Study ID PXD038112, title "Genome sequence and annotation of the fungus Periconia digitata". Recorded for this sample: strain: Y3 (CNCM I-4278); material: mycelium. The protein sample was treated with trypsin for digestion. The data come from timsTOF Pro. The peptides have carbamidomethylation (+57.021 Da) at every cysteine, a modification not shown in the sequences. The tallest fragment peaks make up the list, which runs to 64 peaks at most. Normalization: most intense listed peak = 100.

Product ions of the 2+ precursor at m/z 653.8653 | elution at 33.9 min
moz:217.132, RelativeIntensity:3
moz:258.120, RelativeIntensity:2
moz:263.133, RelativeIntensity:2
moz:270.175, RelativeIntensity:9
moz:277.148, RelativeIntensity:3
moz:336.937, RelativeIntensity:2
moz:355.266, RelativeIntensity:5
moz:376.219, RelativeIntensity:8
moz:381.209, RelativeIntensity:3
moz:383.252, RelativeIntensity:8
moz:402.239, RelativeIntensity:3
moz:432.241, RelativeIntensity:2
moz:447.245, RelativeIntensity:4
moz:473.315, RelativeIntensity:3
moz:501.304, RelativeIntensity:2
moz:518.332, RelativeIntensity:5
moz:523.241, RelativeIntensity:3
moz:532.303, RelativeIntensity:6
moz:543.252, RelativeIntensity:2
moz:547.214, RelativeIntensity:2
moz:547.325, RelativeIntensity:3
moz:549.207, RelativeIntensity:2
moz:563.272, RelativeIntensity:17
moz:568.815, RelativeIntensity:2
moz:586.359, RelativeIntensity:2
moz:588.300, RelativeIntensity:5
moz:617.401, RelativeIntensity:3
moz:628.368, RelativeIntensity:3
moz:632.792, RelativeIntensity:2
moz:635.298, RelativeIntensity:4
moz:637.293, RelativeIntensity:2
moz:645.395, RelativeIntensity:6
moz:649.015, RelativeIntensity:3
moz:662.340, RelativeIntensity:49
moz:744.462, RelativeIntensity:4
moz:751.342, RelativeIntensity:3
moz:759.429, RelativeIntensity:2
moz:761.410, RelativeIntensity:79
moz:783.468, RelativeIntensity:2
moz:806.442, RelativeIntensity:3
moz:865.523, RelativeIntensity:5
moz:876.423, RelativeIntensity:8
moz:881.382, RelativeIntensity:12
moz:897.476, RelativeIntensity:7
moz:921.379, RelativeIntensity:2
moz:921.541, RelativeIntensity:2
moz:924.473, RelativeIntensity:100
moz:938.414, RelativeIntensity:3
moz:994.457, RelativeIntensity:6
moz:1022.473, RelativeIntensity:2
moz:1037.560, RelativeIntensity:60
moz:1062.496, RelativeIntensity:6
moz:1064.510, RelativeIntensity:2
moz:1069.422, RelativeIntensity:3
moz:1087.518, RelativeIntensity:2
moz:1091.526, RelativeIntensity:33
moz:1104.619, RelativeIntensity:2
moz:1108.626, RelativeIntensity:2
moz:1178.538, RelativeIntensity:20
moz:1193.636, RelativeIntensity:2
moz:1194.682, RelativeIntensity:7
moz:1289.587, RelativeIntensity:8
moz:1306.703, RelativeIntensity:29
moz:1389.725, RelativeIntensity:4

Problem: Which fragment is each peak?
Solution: 563.272 y5, 662.340 y6, 761.410 y7, 381.209 y7++, 924.473 y8, 1037.560 y9, 568.815 y10++, 1193.636 y11, 270.175 b3, 645.395 b6, 744.462 b7, 617.401 a6, 376.219 internal VLY

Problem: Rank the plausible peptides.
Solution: {"LGVLYVVDSVSR": 0.99}